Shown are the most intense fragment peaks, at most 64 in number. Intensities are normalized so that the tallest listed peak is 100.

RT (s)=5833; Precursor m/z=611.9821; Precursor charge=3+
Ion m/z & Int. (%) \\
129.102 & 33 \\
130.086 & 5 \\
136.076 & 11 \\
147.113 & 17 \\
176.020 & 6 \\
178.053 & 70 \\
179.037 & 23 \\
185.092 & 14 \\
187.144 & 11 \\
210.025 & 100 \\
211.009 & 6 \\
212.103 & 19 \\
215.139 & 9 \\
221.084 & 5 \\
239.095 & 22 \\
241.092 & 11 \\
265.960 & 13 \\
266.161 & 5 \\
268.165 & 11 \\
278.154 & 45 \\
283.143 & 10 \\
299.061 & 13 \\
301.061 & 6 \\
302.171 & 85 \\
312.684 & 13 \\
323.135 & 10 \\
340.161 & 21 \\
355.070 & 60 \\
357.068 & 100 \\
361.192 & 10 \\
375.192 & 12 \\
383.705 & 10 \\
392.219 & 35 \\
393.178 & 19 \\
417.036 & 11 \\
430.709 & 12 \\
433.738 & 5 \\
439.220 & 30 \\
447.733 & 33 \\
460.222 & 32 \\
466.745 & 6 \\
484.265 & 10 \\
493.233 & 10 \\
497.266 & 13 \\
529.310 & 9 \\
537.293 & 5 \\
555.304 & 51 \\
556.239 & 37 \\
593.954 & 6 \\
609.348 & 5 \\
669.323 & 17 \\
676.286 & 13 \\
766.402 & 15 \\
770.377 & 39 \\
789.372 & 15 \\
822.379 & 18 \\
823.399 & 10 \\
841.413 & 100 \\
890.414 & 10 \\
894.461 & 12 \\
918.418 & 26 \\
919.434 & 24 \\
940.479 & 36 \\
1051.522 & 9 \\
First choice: HKFAAPNQVATIYDMK (0.99)
PTMs: none | Formula: C83H128N22O23S | Calculated monoisotopic mass: 1832.9243 Da | Precursor error: +0.1 ppm | Bond coverage: 12 of 15 | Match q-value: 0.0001 | Measured neutral mass: 1832.924 Da | Stretches of unproven order: H1-K2, F3-A4, P6-N7
Interpreted peaks: {"y1-H2O": 129.102, "y1-NH3": 130.086, "immonium Y": 136.076, "y1": 147.113, "b2": 266.161, "y2": 278.154, "internal-PNQ": 340.161, "b7-NH3++": 375.192, "b7++": 383.705, "y3": 393.178, "b8-NH3++": 439.220, "b8++": 447.733, "b4": 484.265, "internal-TIYD": 493.233, "b9++": 497.266, "b5-H2O": 537.293, "b5": 555.304, "y4": 556.239, "y5": 669.323, "b7": 766.402, "y6": 770.377, "y7-H2O": 823.399, "y7": 841.413, "b8": 894.461, "y8": 940.479, "y9-NH3": 1051.522}

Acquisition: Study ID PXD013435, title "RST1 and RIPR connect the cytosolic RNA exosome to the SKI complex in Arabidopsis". In terms of species, the sample is from Arabidopsis thaliana. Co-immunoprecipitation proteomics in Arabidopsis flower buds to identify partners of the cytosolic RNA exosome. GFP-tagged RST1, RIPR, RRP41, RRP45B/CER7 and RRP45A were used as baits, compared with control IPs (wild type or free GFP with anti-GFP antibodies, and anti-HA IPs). Conditions of this sample: strain: Col-0; material: flower buds. Proteins were cut into peptides with trypsin. Instrument | Q Exactive.